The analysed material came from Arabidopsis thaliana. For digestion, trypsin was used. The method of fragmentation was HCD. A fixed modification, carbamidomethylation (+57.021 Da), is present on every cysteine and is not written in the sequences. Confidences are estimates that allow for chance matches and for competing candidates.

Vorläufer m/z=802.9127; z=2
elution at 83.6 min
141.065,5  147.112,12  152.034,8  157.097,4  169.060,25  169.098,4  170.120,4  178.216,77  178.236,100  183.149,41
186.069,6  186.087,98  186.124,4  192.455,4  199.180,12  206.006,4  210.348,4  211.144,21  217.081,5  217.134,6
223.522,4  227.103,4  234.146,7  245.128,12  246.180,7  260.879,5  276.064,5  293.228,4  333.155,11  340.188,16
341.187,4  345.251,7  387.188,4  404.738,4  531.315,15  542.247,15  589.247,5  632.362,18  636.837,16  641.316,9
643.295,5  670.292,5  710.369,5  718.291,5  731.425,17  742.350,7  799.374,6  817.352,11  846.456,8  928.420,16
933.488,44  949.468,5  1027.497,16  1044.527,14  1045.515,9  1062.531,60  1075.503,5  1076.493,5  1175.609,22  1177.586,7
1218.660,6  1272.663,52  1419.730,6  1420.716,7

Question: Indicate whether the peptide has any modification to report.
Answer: The answer is no.

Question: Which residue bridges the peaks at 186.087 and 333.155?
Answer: They sit 147.068 apart, and that matches phenylalanine (F) (residue mass 147.068).

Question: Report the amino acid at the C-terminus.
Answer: Lysine, symbol K.

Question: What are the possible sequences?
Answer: GQFPIESDVTGEVVK
Reliability: 99%
Close rivals: nothing close

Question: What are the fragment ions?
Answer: y1+ at 147.112; b2-NH3+ at 169.060; int. PI-CO at 183.149; b2+ at 186.087; int. PI at 211.144; int. ES at 217.081; int. FP-CO at 217.134; int. FP at 245.128; y2+ at 246.180; b3+ at 333.155; int. PIE at 340.188; y3+ at 345.251; int. VTGE at 387.188; y5+ at 531.315; int. PIESD at 542.247; y6+ at 632.362; y12++ at 636.837; int. PIESDV at 641.316; y13++ at 710.369; y7+ at 731.425; b7-NH3+ at 742.350; y8+ at 846.456; y9+ at 933.488; y10-H2O+ at 1044.527; y10-NH3+ at 1045.515; y10+ at 1062.531; y11+ at 1175.609; y12+ at 1272.663; y13+ at 1419.730

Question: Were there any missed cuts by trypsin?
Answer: Count: 0.

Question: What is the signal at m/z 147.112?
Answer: m/z: 147.112 | Ion: y1+ | Description: the last residue (K), charge 1+

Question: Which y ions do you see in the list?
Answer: y1, y2, y3, y5, y6, y7, y8, y9, y10, y11, y12 and y13.

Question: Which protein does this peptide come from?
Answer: Lipoyl-binding domain-containing protein (Q9LW10), residues 220 to 234 (not unique: other genes encoding it, 3).